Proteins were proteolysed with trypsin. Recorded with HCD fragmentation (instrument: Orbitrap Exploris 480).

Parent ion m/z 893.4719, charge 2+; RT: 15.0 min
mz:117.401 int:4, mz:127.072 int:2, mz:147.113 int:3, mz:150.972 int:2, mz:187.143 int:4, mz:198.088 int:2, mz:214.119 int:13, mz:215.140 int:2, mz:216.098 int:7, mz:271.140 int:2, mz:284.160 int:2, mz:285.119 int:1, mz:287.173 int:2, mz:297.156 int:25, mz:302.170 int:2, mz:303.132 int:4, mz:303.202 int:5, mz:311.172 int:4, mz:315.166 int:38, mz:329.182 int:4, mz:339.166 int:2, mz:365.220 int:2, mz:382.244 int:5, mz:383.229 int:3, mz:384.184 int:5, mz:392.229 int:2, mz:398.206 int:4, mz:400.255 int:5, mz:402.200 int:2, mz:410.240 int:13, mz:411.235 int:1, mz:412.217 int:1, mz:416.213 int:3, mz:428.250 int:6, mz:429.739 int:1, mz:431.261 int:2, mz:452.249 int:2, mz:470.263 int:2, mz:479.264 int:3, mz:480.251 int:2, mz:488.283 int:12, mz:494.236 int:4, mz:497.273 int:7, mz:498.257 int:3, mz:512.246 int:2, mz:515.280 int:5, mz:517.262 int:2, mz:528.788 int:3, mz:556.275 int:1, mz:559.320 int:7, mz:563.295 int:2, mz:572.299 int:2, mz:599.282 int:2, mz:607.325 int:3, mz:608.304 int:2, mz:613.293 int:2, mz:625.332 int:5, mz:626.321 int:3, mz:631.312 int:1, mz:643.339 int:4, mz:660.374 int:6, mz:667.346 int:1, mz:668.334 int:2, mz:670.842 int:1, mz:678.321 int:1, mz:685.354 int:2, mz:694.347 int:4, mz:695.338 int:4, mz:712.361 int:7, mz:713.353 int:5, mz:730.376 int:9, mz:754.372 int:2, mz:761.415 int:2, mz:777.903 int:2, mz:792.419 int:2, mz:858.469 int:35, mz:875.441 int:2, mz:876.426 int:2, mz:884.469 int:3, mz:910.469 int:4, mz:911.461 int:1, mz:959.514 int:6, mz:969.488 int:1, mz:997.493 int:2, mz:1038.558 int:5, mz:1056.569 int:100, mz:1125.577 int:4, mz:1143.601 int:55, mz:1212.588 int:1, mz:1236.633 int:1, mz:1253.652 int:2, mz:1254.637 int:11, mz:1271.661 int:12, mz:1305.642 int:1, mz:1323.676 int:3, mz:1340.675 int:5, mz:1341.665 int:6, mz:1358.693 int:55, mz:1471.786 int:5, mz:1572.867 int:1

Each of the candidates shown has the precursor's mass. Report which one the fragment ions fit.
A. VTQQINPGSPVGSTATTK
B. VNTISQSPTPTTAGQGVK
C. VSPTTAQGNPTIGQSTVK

B; VNTISQSPTPTTAGQGVK. Tally of matched b and y ions: 2 for A, 23 for B and 3 for C.

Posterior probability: 99%
Assignments:
| m/z | ion |
|---|---|
| 147.113 | y1 |
| 303.202 | y3 |
| 431.261 | y4 |
| 488.283 | y5 |
| 559.320 | y6 |
| 660.374 | y7 |
| 761.415 | y8 |
| 858.469 | y9 |
| 429.739 | y9 2+ |
| 959.514 | y10 |
| 1056.569 | y11 |
| 528.788 | y11 2+ |
| 1143.601 | y12 |
| 572.299 | y12 2+ |
| 1271.661 | y13 |
| 1358.693 | y14 |
| 1471.786 | y15 |
| 214.119 | b2 |
| 315.166 | b3 |
| 428.250 | b4 |
| 515.280 | b5 |
| 643.339 | b6 |
| 730.376 | b7 |
| 1038.558 | y11-H2O |
| 563.295 | y12-H2O 2+ |
| 1253.652 | y13-H2O |
| 1254.637 | y13-NH3 |
| 1340.675 | y14-H2O |
| 1341.665 | y14-NH3 |
| 670.842 | y14-H2O 2+ |
| 777.903 | y16-H2O 2+ |
| 297.156 | b3-H2O |
| 410.240 | b4-H2O |
| 497.273 | b5-H2O |
| 498.257 | b5-NH3 |
| 625.332 | b6-H2O |
| 626.321 | b6-NH3 |
| 712.361 | b7-H2O |
| 713.353 | b7-NH3 |
| 910.469 | b9-H2O |
| 287.173 | a3 |
| 400.255 | a4 |
| 884.469 | precursor-H2O 2+ |
| 187.143 | internal TI-CO |
| 198.088 | internal NT-H2O |
| 215.140 | internal TI |
| 216.098 | internal NT |
| 284.160 | internal TIS-H2O |
| 285.119 | internal SQS-H2O |
| 302.170 | internal TIS |
| 303.132 | internal SQS |
| 311.172 | internal NTI-H2O |
| 329.182 | internal NTI |
| 416.213 | internal NTIS |
| 556.275 | internal PTTAGQ |